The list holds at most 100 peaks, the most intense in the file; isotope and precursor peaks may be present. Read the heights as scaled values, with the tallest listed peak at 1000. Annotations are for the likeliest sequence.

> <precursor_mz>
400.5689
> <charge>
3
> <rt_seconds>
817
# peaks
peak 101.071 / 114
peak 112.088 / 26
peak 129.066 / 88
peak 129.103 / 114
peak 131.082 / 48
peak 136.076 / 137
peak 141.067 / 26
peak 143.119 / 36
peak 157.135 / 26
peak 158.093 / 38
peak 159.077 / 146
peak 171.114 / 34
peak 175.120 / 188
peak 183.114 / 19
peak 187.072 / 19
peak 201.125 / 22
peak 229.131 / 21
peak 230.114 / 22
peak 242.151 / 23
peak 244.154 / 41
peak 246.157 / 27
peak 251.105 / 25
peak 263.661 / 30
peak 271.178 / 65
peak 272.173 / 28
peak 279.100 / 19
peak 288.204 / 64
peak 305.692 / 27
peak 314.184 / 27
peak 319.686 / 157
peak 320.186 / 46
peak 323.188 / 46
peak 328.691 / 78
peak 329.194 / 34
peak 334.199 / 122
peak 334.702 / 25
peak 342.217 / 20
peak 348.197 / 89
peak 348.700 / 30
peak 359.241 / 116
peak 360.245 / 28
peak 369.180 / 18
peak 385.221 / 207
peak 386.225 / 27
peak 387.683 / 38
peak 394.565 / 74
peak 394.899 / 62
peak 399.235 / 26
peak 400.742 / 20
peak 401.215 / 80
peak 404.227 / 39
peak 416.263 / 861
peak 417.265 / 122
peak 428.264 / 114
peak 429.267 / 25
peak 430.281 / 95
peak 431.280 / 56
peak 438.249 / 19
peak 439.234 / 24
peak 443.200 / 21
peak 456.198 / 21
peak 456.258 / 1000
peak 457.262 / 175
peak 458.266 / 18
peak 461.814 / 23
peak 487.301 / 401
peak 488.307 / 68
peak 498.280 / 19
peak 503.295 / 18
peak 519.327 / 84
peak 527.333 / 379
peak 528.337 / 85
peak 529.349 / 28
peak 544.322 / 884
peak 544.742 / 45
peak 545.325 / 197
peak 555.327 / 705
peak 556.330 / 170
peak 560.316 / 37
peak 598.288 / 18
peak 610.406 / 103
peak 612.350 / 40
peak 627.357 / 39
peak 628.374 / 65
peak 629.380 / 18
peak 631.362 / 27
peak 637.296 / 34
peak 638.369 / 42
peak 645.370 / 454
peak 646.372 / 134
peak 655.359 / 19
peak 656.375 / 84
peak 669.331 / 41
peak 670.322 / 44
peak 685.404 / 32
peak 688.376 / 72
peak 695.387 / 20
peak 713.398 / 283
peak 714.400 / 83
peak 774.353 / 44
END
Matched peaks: 175.12: y1, 288.20: y2, 359.24: y3, 416.26: y4, 487.30: y5, 244.15: y5 2+, 544.32: y6, 645.37: y7, 323.19: y7 2+, 385.22: b3, 456.26: b4, 555.33: b5, 656.38: b6, 328.69: b6 2+, 713.40: b7, 158.09: y1-NH3, 271.18: y2-NH3, 342.22: y3-NH3, 627.36: y7-H2O, 314.18: y7-H2O 2+, 438.25: b4-H2O, 439.23: b4-NH3, 638.37: b6-H2O, 319.69: b6-H2O 2+, 695.39: b7-H2O, 348.20: b7-H2O 2+, 428.26: a4, 527.33: a5, 685.40: a7, 394.57: p-H2O 3+, 101.07: int GA-CO, 129.07: int GA, 131.08: int TG-CO, 141.07: int TG-H2O, 143.12: int AV-CO, 159.08: int TG, 171.11: int AV, 183.11: int VT-H2O, 201.13: int VT, 230.11: int TGA, 242.15: int GAL, 112.09: imm(R-NH3), 320.19: b6-H2O 2+ isotope, 329.19: b6 2+ isotope, 348.70: b7-H2O 2+ isotope, 360.25: y3 isotope, 386.23: b3 isotope, 394.90: p-H2O 3+ isotope, 417.27: y4 isotope, 429.27: a4 isotope, 457.26: b4 isotope, 458.27: b4 2nd isotope, 488.31: y5 isotope, 528.34: a5 isotope, 545.33: y6 isotope, 556.33: b5 isotope, 646.37: y7 isotope, 714.40: b7 isotope
Candidate sequences:
  RVEAVTGAGALR (firm, 99%)
Mods: none; Formula: C50H90N18O16; Mass error: +5.5 ppm; Explained intensity: 82%; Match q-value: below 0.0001; Source protein: Alanine--tRNA ligase (alaS, A0A1M6ID53); Residues: 694-705

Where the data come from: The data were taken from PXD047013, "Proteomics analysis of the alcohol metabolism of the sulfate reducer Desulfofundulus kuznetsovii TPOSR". Sampled organism(s): Desulfofundulus sp. TPOSR. Sample conditions: strain: TPOSR (DSM 110707); genome: GCF_011393055.1; material: cells; treatment: lactate (20 mM) as electron donor; time: mid-exponential phase. Proteolysis: trypsin. Instrument used: Orbitrap Exploris 480. Fragmentation used: HCD.